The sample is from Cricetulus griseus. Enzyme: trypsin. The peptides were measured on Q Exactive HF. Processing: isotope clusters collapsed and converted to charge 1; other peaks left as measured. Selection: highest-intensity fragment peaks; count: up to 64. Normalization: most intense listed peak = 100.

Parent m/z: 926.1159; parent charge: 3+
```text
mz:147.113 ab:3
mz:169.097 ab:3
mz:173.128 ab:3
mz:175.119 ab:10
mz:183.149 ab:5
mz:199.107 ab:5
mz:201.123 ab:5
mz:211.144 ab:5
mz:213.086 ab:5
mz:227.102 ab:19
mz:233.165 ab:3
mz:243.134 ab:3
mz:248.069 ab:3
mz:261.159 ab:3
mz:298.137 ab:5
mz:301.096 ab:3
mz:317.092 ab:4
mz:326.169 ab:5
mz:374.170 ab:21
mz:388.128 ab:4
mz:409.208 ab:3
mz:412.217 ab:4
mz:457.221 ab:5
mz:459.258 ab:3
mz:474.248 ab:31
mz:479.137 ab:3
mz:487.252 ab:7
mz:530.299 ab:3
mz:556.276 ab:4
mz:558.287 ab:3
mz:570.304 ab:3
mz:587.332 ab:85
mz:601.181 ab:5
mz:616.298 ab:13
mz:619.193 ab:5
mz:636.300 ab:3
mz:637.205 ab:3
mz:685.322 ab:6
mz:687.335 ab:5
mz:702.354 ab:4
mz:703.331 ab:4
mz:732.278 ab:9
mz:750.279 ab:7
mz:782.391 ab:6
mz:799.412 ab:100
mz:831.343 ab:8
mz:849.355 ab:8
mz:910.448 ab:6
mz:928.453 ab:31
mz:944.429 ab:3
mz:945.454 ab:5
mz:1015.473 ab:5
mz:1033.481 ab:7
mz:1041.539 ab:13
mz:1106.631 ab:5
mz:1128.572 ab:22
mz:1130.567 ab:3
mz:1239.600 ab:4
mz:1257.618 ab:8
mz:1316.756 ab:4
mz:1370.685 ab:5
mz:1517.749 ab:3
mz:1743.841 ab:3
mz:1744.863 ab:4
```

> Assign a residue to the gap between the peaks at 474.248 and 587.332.
The match is leucine or isoleucine (L/I): gap 113.084, residue mass 113.084.

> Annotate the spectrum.
y1 = 175.119; y4 = 474.248; y5 = 587.332; y6 = 702.354; y7 = 799.412; y8 = 928.453; y9 = 1041.539; y10 = 1128.572; y11 = 1257.618; y12 = 1370.685; y13 = 1517.749; y15 = 1743.841; b2 = 248.069; b4 = 479.137; b6 = 637.205; b8 = 849.355; b10 = 1033.481; y4-17 = 457.221; y5-17 = 570.304; y7-17 = 782.391; y8-18 = 910.448; y10-17^2+ = 556.276; y11-18 = 1239.600; b6-18 = 619.193; b7-18 = 732.278; b8-18 = 831.343; b9-18 = 944.429; b10-18 = 1015.473; int(AP) = 169.097; int(SL-28) = 173.128; int(LP-28) = 183.149; int(PE-28) = 199.107; int(SL) = 201.123; int(LP) = 211.144; int(PD) = 213.086; int(PE) = 227.102; int(FL-28) = 233.165; int(LE) = 243.134; int(FL) = 261.159; int(APE) = 298.137; int(PDL) = 326.169; int(PEF) = 374.170; int(PEFL) = 487.252; int(PEFLE) = 616.298; int(PEFLES) = 703.331

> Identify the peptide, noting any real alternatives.
SC[Carbamidomethyl]C[Carbamidomethyl]ASALVLAPEFLESLEPDLPAMR [0.99]